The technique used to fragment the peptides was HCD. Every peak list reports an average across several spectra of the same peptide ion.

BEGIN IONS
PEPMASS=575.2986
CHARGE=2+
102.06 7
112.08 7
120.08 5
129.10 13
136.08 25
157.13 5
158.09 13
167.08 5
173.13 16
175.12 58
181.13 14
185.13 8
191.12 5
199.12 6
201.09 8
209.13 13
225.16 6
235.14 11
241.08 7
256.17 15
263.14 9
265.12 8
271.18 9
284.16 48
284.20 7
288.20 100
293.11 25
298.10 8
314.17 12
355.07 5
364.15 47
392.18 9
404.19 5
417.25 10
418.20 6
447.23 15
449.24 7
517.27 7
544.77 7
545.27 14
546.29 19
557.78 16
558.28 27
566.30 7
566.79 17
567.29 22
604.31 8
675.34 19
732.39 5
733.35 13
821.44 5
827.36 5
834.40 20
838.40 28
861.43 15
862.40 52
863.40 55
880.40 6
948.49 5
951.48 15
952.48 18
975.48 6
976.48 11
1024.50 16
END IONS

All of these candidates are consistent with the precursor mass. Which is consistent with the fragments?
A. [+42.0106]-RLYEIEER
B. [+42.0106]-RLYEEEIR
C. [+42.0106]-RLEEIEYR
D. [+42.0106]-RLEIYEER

Option B. Number of matched b and y ions: 8 for A, 12 for B, 5 for C and 5 for D.

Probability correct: 99%
Identified fragments:
- 288.20: y2
- 175.12: y1
- 863.40: b6 isotope
- 862.40: b6
- 838.40: y6
- 293.11: int(YE)
- 136.08: Y immonium
- 834.40: a6
- 675.34: y5
- 546.29: y4
- 952.48: y7 isotope
- 951.48: y7
- 733.35: b5
- 158.09: y1-NH3
- 417.25: y3
- 271.18: y2-NH3
- 265.12: int(YE-CO)
- 604.31: b4
- 566.30: precursor-H2O(2+)
- 102.06: E immonium
- 199.12: b1
- 975.48: b7